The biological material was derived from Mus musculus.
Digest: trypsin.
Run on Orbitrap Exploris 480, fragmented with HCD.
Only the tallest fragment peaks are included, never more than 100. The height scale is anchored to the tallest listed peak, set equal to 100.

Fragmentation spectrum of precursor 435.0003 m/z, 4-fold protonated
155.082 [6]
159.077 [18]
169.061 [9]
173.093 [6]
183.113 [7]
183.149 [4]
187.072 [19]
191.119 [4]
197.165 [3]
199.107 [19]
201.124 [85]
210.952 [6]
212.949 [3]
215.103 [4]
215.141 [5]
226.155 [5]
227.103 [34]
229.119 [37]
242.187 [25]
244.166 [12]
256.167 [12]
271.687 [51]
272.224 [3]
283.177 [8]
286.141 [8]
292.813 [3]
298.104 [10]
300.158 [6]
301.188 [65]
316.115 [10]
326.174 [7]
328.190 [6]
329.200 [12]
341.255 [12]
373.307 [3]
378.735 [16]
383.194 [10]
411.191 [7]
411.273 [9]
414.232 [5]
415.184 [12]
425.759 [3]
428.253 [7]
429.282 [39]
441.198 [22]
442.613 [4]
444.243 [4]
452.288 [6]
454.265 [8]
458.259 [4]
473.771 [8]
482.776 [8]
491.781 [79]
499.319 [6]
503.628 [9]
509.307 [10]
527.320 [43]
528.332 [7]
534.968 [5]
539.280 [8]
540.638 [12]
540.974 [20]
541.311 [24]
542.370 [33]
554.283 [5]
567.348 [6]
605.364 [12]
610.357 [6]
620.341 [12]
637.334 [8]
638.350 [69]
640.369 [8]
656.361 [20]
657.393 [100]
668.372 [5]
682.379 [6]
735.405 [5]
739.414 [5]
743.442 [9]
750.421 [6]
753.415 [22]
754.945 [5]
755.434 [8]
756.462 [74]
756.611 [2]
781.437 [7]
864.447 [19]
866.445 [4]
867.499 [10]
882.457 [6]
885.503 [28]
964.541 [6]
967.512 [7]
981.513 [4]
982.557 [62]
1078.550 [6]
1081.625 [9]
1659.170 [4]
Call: VEGEIKVPEVDIKGPK
Match confidence: confident, 99%
PTMs: none; Chemical formula: C78H133N19O25; Calculated mass: 1735.9720 Da; Mass error: +0.1 ppm; Cleavages seen: 13 of 15; Source protein: AHNAK nucleoprotein (Ahnak, E9Q616); Order not fixed by the main ion series: V1-E2, P15-K16
Ions assigned: [(244.17, "y2+"), (301.19, "y3+"), (429.28, "y4+"), (542.37, "y5+"), (271.69, "y5++"), (657.39, "y6+"), (329.20, "y6++"), (756.46, "y7+"), (378.74, "y7++"), (885.50, "y8+"), (982.56, "y9+"), (491.78, "y9++"), (328.19, "y9+++"), (1081.63, "y10+"), (541.31, "y10++"), (605.36, "y11++"), (754.95, "y14++"), (503.63, "y14+++"), (229.12, "b2+"), (286.14, "b3+"), (415.18, "b4+"), (656.36, "b6+"), (755.43, "b7+"), (226.16, "y2-H2O+"), (283.18, "y3-H2O+"), (411.27, "y4-H2O+"), (640.37, "y6-NH3+"), (867.50, "y8-H2O+"), (964.54, "y9-H2O+"), (482.78, "y9-H2O++"), (638.35, "b6-H2O+"), (201.12, "a2+"), (155.08, "internal-GP"), (159.08, "internal-EG-CO"), (169.06, "internal-EG-H2O"), (187.07, "internal-EG"), (199.11, "internal-PE-CO"), (215.10, "internal-VD"), (227.10, "internal-PE"), (242.19, "internal-IK"), (298.10, "internal-EGE-H2O"), (300.16, "internal-GEI"), (316.12, "internal-EGE"), (341.26, "internal-IKV"), (414.23, "internal-DIKG"), (428.25, "internal-GEIK"), (441.20, "internal-PEVD"), (454.27, "internal-KVPE"), (554.28, "internal-PEVDI"), (682.38, "internal-PEVDIK")]